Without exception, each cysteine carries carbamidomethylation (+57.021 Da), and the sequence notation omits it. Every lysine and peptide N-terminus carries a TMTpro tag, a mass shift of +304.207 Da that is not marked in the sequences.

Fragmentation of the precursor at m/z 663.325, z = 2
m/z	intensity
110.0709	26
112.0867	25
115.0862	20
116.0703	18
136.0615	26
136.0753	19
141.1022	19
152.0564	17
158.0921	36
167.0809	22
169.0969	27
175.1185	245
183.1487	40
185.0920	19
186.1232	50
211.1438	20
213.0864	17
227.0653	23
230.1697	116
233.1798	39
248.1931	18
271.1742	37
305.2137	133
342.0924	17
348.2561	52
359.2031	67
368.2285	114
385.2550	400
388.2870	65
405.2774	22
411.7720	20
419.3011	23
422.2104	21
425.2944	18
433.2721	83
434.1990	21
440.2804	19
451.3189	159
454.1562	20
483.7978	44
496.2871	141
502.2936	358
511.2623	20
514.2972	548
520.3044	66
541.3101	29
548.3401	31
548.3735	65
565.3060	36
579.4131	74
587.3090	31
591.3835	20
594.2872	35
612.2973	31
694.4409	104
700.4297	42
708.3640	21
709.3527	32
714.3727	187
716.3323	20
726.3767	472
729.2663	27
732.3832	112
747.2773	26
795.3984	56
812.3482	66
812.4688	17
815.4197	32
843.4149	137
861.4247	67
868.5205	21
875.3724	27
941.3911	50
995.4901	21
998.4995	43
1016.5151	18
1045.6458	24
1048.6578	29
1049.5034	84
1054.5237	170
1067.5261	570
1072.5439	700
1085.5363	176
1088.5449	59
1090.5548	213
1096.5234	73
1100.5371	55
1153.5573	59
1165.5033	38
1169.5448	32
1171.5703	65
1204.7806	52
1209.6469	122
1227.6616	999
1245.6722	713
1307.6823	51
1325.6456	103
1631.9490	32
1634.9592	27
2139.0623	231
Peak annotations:
imm. R-NH3 112.0867
y1-NH3+ 158.0921
y1+ 175.1185
y2-NH3+ 271.1742
cleaved tag 305.2137
y3-NH3+ 368.2285
y3+ 385.2550
a1+ 405.2774
b1+ 433.2721
y4-H2O+ 496.2871
b2-H3PO4+ 502.2936
y4+ 514.2972
y5-NH3+ 612.2973
y6-H2O+ 708.3640
y6-NH3+ 709.3527
b4-H3PO4+ 714.3727
y6+ 726.3767
y7-H3PO4+ 795.3984
b4+ 812.3482
b5-H3PO4+ 843.4149
y7-H2O+ 875.3724
b5+ 941.3911
p+ 1325.6456
Best match: QS[Phospho]PDEPLR
Confidence in the match: 99%
Modified residues: phosphorylation on S2 | Elemental formula: C47[13C]7H90N13[15N]2O21P | Share of listed intensity explained: 33% | Cleavages seen: 5 of 7 | Source protein: TAR DNA-binding protein 43 (Tardbp, A0A8I6GLU8) | Residues: 182-189 | Order taken from the database: P3-D4, P6-L7

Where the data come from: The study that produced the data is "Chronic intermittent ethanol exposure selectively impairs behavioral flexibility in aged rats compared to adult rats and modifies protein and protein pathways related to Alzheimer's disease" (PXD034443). Sample organism: Rattus norvegicus. Sample details: material: hippocampus; time: aged (70 weeks old at start); extract: phosphopeptide enrichment; tmt mix: ethanol gavage and water gavage rats; fraction: 11. Protein digestion was performed with trypsin. Data were collected on Q Exactive HF.